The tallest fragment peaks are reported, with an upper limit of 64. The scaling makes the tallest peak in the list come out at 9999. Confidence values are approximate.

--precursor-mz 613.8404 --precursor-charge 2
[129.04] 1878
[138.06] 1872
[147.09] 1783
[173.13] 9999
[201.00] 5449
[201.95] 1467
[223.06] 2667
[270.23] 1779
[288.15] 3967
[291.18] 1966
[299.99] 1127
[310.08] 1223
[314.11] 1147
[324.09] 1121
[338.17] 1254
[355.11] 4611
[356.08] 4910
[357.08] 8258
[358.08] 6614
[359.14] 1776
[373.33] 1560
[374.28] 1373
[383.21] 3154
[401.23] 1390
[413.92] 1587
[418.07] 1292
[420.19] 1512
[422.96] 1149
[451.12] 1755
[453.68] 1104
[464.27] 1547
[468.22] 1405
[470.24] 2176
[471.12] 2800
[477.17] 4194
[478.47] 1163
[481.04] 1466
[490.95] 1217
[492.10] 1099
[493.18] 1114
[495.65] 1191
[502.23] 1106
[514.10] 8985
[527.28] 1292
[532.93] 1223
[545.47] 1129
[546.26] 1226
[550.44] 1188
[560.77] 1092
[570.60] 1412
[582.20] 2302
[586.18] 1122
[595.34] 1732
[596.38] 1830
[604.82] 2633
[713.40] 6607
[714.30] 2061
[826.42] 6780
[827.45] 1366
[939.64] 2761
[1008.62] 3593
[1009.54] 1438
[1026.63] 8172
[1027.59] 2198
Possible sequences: {"SLSLLVHGEGSK": 0.99}
Modifications: none
Chemical formula: C53H91N15O18
Mass error: -0.3 ppm
Backbone bonds with an ion: 9 of 11
From protein: DNA-directed RNA polymerase subunit alpha (rpoA, B8I808)
Residues: 84-95
Residues the ladder does not order: V6-H7, G10-S11
Peak labels:
[129.04] 1878 y1-H2O
[138.06] 1872 ?
[147.09] 1783 y1
[173.13] 9999 a2
[201.00] 5449 b2
[201.95] 1467 ?
[223.06] 2667 ?
[270.23] 1779 b3-H2O
[288.15] 3967 b3
[291.18] 1966 y3
[299.99] 1127 ?
[310.08] 1223 ?
[314.11] 1147 ?
[324.09] 1121 ?
[338.17] 1254 ?
[355.11] 4611 ?
[356.08] 4910 ?
[357.08] 8258 y7²⁺
[358.08] 6614 ?
[359.14] 1776 ?
[373.33] 1560 a4
[374.28] 1373 ?
[383.21] 3154 b4-H2O
[401.23] 1390 b4
[413.92] 1587 y8²⁺
[418.07] 1292 ?
[420.19] 1512 y4
[422.96] 1149 ?
[451.12] 1755 ?
[453.68] 1104 ?
[464.27] 1547 ?
[468.22] 1405 ?
[470.24] 2176 y9²⁺
[471.12] 2800 ?
[477.17] 4194 y5
[478.47] 1163 ?
[481.04] 1466 ?
[490.95] 1217 ?
[492.10] 1099 ?
[493.18] 1114 ?
[495.65] 1191 ?
[502.23] 1106 ?
[514.10] 8985 y10²⁺ or b5
[527.28] 1292 ?
[532.93] 1223 ?
[545.47] 1129 ?
[546.26] 1226 ?
[550.44] 1188 ?
[560.77] 1092 ?
[570.60] 1412 y11²⁺
[582.20] 2302 ?
[586.18] 1122 ?
[595.34] 1732 b6-H2O
[596.38] 1830 ?
[604.82] 2633 precursor-H2O²⁺
[713.40] 6607 y7
[714.30] 2061 y7 M+1
[826.42] 6780 y8
[827.45] 1366 y8 M+1
[939.64] 2761 y9
[1008.62] 3593 ?
[1009.54] 1438 ?
[1026.63] 8172 y10
[1027.59] 2198 y10 M+1

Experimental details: Recorded for this sample: organism: Ruminiclostridium cellulolyticum + Desulfovibrio vulgaris + Methanospirillum hungatei + Methanosaeta concilii; strain: H10 + Hildenborough + JF-1 + GP6; material: cells (quad-culture cell pellet); medium: modified VM medium with 10 g/L cellulose. Digested with trypsin. Instrument = LTQ Orbitrap Elite; fragmentation = HCD. Fragments were measured at unit resolution, so match them within 0.5 m/z.